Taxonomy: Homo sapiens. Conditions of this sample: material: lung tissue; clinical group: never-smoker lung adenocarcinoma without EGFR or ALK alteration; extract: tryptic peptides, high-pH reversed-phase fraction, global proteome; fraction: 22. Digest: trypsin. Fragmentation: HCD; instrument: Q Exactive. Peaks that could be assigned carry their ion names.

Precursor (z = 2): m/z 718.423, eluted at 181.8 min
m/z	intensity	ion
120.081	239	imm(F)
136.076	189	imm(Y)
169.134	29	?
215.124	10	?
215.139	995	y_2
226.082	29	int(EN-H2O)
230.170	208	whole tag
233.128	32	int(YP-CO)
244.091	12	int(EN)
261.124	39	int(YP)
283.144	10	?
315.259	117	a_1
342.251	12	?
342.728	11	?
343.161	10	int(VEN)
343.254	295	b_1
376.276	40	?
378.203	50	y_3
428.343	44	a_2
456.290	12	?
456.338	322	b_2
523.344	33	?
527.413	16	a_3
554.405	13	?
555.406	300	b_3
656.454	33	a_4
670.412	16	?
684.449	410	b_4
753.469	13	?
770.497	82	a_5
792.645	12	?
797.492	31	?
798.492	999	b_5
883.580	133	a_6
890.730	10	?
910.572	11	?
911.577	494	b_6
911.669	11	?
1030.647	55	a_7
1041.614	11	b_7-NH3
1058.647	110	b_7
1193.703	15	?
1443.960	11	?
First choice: [TMT6plex]-IIVENLFYPV, 99%
Explained intensity: 95%
Bonds covered: 8 of 9
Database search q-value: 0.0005
Source protein: Polypyrimidine tract-binding protein 1 (PTBP1, P26599)
Location: 186-195
Protein's organism: Homo sapiens
Neutral mass: 1434.831 Da
Cleavage: one end was not made by the enzyme
Order taken from the database: P9-V10